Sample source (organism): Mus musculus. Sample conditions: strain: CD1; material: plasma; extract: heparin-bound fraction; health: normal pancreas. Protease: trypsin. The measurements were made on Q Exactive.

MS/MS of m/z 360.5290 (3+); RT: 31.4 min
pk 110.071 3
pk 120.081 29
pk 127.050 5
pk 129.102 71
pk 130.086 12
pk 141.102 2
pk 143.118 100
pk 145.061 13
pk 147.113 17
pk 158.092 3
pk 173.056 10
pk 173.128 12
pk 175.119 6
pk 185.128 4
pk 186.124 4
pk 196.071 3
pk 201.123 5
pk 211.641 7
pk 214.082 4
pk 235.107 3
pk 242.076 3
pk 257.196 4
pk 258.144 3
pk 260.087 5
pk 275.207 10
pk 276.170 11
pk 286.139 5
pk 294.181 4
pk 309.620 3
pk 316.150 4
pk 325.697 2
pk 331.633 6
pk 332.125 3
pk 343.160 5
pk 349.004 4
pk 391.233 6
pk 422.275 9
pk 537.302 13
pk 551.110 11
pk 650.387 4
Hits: {"[+57.0215]-IDGSLDFKK": "medium"}
Peak assignments:
| m/z | ion |
|---|---|
| 120.081 | imm(F) |
| 127.050 | internal GS-H2O |
| 129.102 | y1-H2O |
| 130.086 | y1-NH3 |
| 143.118 | a1 |
| 145.061 | internal GS |
| 147.113 | y1 |
| 173.056 | internal DG |
| 173.128 | internal SL-CO |
| 201.123 | internal SL |
| 211.641 | y3^2+ |
| 242.076 | internal DGS-H2O |
| 257.196 | y2-H2O |
| 258.144 | a2 |
| 260.087 | internal DGS |
| 275.207 | y2 |
| 276.170 | internal FK |
| 286.139 | b2 |
| 316.150 | internal SLD |
| 325.697 | y5^2+ |
| 343.160 | b3 |
| 422.275 | y3 |
| 537.302 | y4 |
| 650.387 | y5 |